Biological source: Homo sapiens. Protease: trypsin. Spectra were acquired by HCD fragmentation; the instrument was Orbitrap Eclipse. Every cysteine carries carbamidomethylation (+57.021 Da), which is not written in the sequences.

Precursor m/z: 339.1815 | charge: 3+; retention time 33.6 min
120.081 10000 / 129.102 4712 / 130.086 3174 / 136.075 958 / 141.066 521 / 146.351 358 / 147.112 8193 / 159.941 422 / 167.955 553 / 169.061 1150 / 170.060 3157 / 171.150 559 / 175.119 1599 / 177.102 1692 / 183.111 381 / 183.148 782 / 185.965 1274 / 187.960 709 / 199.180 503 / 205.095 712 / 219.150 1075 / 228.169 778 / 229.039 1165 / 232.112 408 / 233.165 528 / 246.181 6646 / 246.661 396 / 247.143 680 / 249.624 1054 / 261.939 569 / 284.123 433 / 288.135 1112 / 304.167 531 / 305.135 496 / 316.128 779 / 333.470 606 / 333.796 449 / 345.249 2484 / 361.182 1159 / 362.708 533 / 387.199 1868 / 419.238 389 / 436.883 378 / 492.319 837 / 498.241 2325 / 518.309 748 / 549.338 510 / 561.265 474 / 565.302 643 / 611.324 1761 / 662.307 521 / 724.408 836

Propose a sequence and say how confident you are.
SGFLIHGER
ID confidence: 0.99

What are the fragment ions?
175.12: y1, 361.18: y3, 498.24: y4, 249.62: y4^2, 611.32: y5, 724.41: y6, 362.71: y6^2, 387.20: b4-H2O, 120.08: Imm-F

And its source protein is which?
Sprouty-related, EVH1 domain-containing protein 2 (SPRED2, Q7Z698), residues 55 to 63.